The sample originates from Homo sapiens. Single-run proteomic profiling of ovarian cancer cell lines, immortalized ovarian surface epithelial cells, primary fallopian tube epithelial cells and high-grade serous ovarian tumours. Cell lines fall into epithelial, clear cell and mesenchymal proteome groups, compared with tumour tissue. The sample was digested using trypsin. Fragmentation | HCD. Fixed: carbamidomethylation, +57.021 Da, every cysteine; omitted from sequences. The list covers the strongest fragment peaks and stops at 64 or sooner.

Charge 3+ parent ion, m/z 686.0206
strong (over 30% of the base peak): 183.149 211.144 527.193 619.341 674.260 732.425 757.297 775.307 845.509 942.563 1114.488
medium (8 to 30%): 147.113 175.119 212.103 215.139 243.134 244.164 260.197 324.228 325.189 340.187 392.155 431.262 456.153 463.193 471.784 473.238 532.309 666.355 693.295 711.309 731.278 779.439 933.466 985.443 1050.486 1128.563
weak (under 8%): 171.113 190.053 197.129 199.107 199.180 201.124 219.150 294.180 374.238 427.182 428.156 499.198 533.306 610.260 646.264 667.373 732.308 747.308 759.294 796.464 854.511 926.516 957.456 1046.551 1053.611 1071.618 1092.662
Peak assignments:
147.11  y1
171.11  internal-TP-CO
183.15  internal-PL-CO
190.05  b1
199.11  internal-TP
201.12  internal-LS
211.14  internal-PL
215.14  internal-LE-CO
243.13  internal-LE
260.20  y2
324.23  internal-PLL
340.19  internal-PLE
374.24  y3
392.16  b3-CH4SO
428.16  a3
431.26  y4
456.15  b3
463.19  b4-CH4SO
471.78  y9++
499.20  a4
527.19  b4
532.31  y5
610.26  b5-CH4SO
619.34  y6
646.26  a5
674.26  b5
711.31  b6-CH4SO
732.43  y7
747.31  a6
757.30  b6-H2O
775.31  b6
845.51  y8
942.56  y9
985.44  b8
1050.49  b9-CH4SO
1114.49  b9
Sequence: [Acetyl]-M[Oxidation]EHAFTPLEPLLSTGNLK (confidence 0.99)
PTMs: acetylation on the N-terminus and oxidation on M1; Molecular formula: C92H146N22O29S; Precursor error: +2.6 ppm; Share of listed intensity explained: 81%; From protein: Thiamine pyrophosphokinase 1 (TPK1, Q9H3S4); Protein positions: 1-18